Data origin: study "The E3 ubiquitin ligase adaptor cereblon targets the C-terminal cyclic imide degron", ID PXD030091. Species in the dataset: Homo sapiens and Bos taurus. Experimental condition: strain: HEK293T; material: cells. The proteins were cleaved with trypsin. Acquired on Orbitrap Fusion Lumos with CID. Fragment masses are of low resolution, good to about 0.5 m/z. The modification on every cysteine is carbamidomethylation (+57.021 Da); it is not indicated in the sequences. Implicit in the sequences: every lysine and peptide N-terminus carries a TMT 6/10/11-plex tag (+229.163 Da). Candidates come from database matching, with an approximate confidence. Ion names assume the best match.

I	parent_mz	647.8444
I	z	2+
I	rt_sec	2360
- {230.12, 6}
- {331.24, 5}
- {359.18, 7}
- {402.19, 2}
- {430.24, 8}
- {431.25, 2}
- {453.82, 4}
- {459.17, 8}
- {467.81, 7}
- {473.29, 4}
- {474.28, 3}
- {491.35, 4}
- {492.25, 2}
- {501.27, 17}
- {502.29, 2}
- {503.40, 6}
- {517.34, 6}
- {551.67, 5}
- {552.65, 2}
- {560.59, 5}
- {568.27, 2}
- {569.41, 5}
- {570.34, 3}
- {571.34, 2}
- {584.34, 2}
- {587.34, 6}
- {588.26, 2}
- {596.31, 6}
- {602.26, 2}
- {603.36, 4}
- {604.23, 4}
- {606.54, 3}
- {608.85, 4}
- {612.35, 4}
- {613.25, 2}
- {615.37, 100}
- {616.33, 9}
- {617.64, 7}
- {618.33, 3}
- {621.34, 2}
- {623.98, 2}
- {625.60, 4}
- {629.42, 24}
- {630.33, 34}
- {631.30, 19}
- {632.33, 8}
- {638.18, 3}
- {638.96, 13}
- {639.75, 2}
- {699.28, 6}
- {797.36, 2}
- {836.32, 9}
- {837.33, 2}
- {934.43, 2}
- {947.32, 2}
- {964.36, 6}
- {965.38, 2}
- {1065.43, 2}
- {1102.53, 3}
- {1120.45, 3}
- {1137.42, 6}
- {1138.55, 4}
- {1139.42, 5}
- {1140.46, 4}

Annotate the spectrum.
y7 at 699.28, y8 at 836.32, y9 at 964.36, b1 at 331.24, b2 at 459.17, b3 at 596.31, b6 at 797.36, b7 at 934.43, b9 at 1120.45, b9-H2O at 1102.53, prec-H2O²⁺ at 638.96, y8 isotope at 837.33, y9 isotope at 965.38

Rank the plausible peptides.
TQHGGSHVSR
ID confidence: 0.99
Competing matches: -

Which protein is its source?
Small ribosomal subunit protein mS23 (MRPS23, Q9Y3D9, Homo sapiens), residues 140 to 149.

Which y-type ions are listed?
y7, y8 and y9.

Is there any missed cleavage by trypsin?
No.

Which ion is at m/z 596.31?
Peak at m/z 596.31, assigned b3: the first 3 residues (TQH), charge 1+.